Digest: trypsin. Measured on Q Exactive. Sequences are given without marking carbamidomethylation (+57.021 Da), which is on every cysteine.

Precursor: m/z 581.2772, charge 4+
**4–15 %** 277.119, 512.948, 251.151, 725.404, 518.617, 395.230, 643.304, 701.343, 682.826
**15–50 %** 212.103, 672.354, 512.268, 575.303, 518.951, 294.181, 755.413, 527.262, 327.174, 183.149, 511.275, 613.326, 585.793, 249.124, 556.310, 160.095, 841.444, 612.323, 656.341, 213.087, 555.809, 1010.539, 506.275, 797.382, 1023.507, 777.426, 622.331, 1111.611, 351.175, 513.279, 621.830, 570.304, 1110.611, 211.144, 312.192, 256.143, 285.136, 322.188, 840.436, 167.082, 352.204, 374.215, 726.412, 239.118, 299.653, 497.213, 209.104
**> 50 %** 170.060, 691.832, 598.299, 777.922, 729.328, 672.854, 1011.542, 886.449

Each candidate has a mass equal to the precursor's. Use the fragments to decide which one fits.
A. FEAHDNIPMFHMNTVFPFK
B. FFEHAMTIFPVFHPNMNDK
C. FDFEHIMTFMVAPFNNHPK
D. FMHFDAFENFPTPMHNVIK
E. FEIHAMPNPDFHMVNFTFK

E, which is FEIHAMPNPDFHMVNFTFK.

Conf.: very high
Ion assignments: 249.124 a2; 277.119 b2; 294.181 y2; 299.653 b5(2+); 322.188 internal IHA; 395.230 y3; 497.213 internal PDFH; 527.262 b4; 570.304 a5; 585.793 y9(2+); 598.299 b5; 643.304 y10(2+); 656.341 y5; 682.826 y11-18(2+); 691.832 y11(2+); 755.413 y6; 797.382 y13(2+); 886.449 y7; 1023.507 y8
Likely interfering peptide: WPLTMVGLDLTHQAR, 3+, precursor 579.98. Ions: 374.215 y3; 511.275 y4; 612.323 y5; 725.404 y6; 840.436 y7; 1010.539 y9